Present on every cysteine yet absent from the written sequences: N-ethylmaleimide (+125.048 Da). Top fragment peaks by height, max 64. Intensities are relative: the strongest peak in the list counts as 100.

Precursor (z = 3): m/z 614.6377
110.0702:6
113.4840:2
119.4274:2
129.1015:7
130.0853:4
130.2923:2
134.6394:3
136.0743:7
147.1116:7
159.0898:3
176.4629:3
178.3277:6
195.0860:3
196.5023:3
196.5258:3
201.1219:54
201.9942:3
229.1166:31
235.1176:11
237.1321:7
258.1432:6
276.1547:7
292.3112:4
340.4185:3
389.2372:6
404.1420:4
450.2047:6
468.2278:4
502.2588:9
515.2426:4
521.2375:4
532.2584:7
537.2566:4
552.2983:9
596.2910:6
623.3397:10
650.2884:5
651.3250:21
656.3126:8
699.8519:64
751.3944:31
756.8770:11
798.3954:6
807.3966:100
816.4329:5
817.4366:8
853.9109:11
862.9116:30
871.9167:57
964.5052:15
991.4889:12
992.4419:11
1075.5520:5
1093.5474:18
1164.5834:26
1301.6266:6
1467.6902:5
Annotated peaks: 147.1116: y1+ | 276.1547: y2+ | 389.2372: y3+ | 552.2983: y4+ | 623.3397: y5+ | 751.3944: y7+ | 964.5052: y10+ | 1093.5474: y11+ | 1164.5834: y12+ | 651.3250: y13++ | 699.8519: y14++ | 756.8770: y15++ | 807.3966: y16++ | 871.9167: y17++ | 229.1166: b2+ | 992.4419: b10+ | 129.1015: y1-H2O+ | 130.0853: y1-NH3+ | 258.1432: y2-H2O+ | 798.3954: y16-H2O++ | 862.9116: y17-H2O++ | 537.2566: b11-H2O++ | 201.1219: a2+ | 235.1176: internal PH | 450.2047: internal TNPH | 110.0702: imm H | 136.0743: imm Y
Putative peptide: VETNPHAEGGVGAAYIEK
ID confidence: 0.50
Alternative assignments: VETNPHAEGGVGAAYLEK, probability 0.50
Measured neutral mass: 1840.891 Da

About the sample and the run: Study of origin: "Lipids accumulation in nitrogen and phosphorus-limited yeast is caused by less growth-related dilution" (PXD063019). Species listed for the study: Yarrowia lipolytica and Rhodotorula toruloides. Peptides were produced with trypsin as the protease. Fragmentation was done with HCD.